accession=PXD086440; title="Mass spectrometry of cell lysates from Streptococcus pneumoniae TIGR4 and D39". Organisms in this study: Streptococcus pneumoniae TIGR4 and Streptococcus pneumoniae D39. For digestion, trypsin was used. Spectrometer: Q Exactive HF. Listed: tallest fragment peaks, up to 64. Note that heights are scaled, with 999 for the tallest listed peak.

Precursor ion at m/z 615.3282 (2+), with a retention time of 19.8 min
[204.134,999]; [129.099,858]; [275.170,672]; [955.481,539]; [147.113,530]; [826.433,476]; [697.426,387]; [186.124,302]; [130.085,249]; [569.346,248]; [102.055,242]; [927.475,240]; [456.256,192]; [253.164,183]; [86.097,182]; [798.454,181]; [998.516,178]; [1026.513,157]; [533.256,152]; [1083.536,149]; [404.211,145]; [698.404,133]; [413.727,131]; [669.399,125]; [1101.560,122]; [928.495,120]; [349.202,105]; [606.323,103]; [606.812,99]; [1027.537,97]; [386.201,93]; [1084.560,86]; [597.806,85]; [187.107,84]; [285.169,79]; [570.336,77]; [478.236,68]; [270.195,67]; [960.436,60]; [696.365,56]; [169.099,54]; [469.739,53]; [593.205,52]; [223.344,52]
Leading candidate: LRGELQEEAGK, 99%
Bonds covered: 8 of 10 | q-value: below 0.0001 | Protein match: Dipeptidase PepV (pepV, A0A0H2ZMN4) | Protein positions: 248-258
Marked peaks:
204.134 → y2
275.170 → y3
955.481 → b8
147.113 → y1
826.433 → b7
186.124 → y2-H2O
130.085 → y1-NH3
569.346 → b5
102.055 → imm. E
456.256 → b4
253.164 → b2-NH3
86.097 → imm. L/I
1026.513 → b9
533.256 → y5
1083.536 → b10
404.211 → y4
413.727 → b7 2+
349.202 → b6 2+
606.323 → p-H2O 2+
606.812 → p-NH3 2+
386.201 → y4-H2O
187.107 → y2-NH3
285.169 → b5 2+
270.195 → b2
469.739 → b8-NH3 2+